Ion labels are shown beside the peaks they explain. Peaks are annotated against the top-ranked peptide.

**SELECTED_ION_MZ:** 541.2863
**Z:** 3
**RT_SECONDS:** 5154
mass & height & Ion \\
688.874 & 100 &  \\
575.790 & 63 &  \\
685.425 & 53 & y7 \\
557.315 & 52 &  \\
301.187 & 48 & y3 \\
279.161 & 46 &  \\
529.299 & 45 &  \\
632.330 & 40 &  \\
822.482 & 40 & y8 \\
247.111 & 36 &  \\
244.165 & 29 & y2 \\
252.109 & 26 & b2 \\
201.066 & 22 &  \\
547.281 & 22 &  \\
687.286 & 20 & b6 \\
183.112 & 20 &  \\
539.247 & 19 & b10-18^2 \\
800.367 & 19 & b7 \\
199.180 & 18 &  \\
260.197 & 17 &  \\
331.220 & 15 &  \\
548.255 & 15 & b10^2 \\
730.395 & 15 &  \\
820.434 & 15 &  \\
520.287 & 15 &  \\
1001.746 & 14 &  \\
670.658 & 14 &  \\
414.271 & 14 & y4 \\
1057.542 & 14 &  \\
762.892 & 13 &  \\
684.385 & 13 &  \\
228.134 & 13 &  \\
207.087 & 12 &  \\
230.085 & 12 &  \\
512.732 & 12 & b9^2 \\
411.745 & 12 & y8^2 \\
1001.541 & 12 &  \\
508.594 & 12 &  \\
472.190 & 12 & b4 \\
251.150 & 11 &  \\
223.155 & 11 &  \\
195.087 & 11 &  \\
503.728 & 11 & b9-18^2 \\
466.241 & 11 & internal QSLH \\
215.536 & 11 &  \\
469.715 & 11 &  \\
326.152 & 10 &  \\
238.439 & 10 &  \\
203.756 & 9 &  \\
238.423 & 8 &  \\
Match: HNGYQSLHSAIIGPK, probability 99%
Precursor mass error: -0.1 ppm
Cleavages seen: 10 of 14
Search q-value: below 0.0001
Source protein: GTP pyrophosphokinase (relA, Q8KC80)
Taxon: Chlorobaculum tepidum

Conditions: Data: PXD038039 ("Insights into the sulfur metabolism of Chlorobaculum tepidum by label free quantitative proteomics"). The sample was sourced from Chlorobaculum tepidum TLS. The sample: material: whole cell lysate; time: 20 hours post incubation. The proteins underwent trypsin digestion. The peptide ions were fragmented by HCD.